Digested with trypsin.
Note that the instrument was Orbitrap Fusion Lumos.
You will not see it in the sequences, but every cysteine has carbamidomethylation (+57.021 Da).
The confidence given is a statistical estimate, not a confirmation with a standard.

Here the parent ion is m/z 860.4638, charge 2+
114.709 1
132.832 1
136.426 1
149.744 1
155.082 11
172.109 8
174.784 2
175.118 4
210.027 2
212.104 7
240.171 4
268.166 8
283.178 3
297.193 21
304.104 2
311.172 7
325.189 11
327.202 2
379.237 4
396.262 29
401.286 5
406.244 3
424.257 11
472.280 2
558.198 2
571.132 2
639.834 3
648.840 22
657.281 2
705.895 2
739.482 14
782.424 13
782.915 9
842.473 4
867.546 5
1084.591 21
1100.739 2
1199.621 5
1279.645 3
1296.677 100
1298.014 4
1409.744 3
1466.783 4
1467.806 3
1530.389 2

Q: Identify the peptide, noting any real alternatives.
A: VGPGLPDGCQPLQLLR
Confidence: firm
Also possible: none close

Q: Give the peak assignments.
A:
| m/z | ion |
|---|---|
| 155.082 | int(GP) |
| 175.118 | y1 |
| 212.104 | int(GPG) |
| 268.166 | int(PGL) |
| 283.178 | a4 |
| 311.172 | b4 |
| 325.189 | int(GPGL) |
| 396.262 | a5 |
| 401.286 | y3 |
| 406.244 | b5-H2O |
| 424.257 | b5 |
| 558.198 | int(PDGCQ) |
| 639.834 | y11-H2O 2+ |
| 648.840 | y11 2+ |
| 739.482 | y6 |
| 782.424 | y14 2+ |
| 867.546 | y7 |
| 1084.591 | y9 |
| 1199.621 | y10 |
| 1279.645 | y11-NH3 |
| 1296.677 | y11 |
| 1409.744 | y12 |
| 1466.783 | y13 |